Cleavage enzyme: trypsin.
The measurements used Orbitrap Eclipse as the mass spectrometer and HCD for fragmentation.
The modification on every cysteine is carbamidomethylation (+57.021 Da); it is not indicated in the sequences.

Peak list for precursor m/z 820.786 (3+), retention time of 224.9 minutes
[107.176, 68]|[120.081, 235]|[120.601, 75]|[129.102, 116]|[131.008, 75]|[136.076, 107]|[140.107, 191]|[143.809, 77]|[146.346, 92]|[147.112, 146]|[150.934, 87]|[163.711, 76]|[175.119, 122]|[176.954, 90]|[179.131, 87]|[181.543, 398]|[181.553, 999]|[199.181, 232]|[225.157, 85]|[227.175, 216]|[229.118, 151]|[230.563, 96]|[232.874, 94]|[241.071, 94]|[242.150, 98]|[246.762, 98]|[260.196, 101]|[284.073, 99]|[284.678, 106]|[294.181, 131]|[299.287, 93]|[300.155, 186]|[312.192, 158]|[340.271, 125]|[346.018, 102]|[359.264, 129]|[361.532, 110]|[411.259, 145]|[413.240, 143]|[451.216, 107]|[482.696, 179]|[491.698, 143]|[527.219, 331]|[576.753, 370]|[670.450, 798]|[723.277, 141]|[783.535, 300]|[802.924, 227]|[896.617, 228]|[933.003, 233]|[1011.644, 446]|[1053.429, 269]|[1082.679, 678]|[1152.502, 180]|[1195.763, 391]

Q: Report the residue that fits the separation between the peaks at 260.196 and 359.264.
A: The residue matching the gap of 99.068 is valine (V), residue mass 99.068.

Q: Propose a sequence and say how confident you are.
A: FDCNSVSTAAVLLADILPTLVIK
Confidence: near certain
Runners-up: none

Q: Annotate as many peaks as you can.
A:
immonium F 120.08
y1-H2O+ 129.10
y1+ 147.11
int(AAV) 242.15
y2+ 260.20
int(LPT-H2O) 294.18
int(LAD) 300.16
int(LPT) 312.19
y3+ 359.26
int(PTLV) 411.26
int(LLAD) 413.24
y6+ 670.45
b6+ 723.28
y7+ 783.54
y8+ 896.62
y9+ 1011.64
b10+ 1053.43
y10+ 1082.68
b11+ 1152.50
y11+ 1195.76

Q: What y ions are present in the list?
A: y1, y2, y3, y6, y7, y8, y9, y10 and y11.

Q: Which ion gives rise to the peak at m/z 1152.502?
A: m/z 1152.502, ion b11+, the first 11 residues (FDCNSVSTAAV), charge 1+.

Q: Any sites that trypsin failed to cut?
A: None were missed.

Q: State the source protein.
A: Battenin (CLN3, Q13286, Homo sapiens), residues 90 to 112.